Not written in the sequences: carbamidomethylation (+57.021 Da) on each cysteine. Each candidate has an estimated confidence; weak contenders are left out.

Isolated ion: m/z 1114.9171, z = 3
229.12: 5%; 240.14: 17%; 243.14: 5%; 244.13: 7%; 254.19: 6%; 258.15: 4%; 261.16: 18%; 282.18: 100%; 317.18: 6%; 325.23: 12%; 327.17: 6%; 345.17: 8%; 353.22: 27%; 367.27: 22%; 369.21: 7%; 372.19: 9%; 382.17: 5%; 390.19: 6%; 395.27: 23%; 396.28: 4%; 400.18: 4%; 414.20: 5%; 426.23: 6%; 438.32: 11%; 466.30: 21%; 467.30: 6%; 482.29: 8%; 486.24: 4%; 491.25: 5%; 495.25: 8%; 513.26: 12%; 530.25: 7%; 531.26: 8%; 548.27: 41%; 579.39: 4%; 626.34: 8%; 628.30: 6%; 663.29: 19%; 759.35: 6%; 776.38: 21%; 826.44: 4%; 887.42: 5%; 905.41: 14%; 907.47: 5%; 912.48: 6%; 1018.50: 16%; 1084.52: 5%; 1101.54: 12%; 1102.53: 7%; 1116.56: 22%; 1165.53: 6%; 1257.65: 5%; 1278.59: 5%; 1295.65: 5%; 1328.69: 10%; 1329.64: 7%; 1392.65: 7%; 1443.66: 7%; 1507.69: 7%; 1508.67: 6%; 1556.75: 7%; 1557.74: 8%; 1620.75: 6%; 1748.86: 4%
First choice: IAPALISSGISVVEQEKLDNLM(ox)LELDGTENK (0.99)
Modified residues: oxidation on M22
Elemental formula: C144H244N36O52S
Theoretical neutral mass: 3341.7276 Da
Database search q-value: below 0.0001
Precursor neutral mass: 3341.729 Da
Stretches of unproven order: I1-P3, G9-E16, N20-L21, N30-K31
Peak labels:
229.12: 5% <int VE>; 240.14: 17% <?>; 243.14: 5% <?>; 244.13: 7% <y2-NH3>; 254.19: 6% <a3>; 258.15: 4% <?>; 261.16: 18% <y2>; 282.18: 100% <b3>; 317.18: 6% <?>; 325.23: 12% <a4>; 327.17: 6% <?>; 345.17: 8% <int ISSG>; 353.22: 27% <b4>; 367.27: 22% <?>; 369.21: 7% <?>; 372.19: 9% <y3-H2O>; 382.17: 5% <?>; 390.19: 6% <y3>; 395.27: 23% <int PALI>; 396.28: 4% <?>; 400.18: 4% <?>; 414.20: 5% <?>; 426.23: 6% <?>; 438.32: 11% <?>; 466.30: 21% <b5>; 467.30: 6% <?>; 482.29: 8% <?>; 486.24: 4% <?>; 491.25: 5% <y4>; 495.25: 8% <?>; 513.26: 12% <?>; 530.25: 7% <y5-H2O>; 531.26: 8% <?>; 548.27: 41% <y5>; 579.39: 4% <b6>; 626.34: 8% <?>; 628.30: 6% <?>; 663.29: 19% <y6>; 759.35: 6% <y7-NH3>; 776.38: 21% <y7>; 826.44: 4% <?>; 887.42: 5% <y8-H2O>; 905.41: 14% <y8>; 907.47: 5% <?>; 912.48: 6% <?>; 1018.50: 16% <y9>; 1084.52: 5% <?>; 1101.54: 12% <y10-CH4SO>; 1102.53: 7% <?>; 1116.56: 22% <?>; 1165.53: 6% <y10>; 1257.65: 5% <?>; 1278.59: 5% <?>; 1295.65: 5% <y23 2+>; 1328.69: 10% <?>; 1329.64: 7% <?>; 1392.65: 7% <y12>; 1443.66: 7% <?>; 1507.69: 7% <y13>; 1508.67: 6% <?>; 1556.75: 7% <?>; 1557.74: 8% <?>; 1620.75: 6% <y14>; 1748.86: 4% <y15>

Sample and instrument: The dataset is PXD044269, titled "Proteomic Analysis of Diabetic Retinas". The sample was obtained from Mus musculus. Proteolysis: trypsin. Data were collected with HCD fragmentation on LTQ Orbitrap Velos.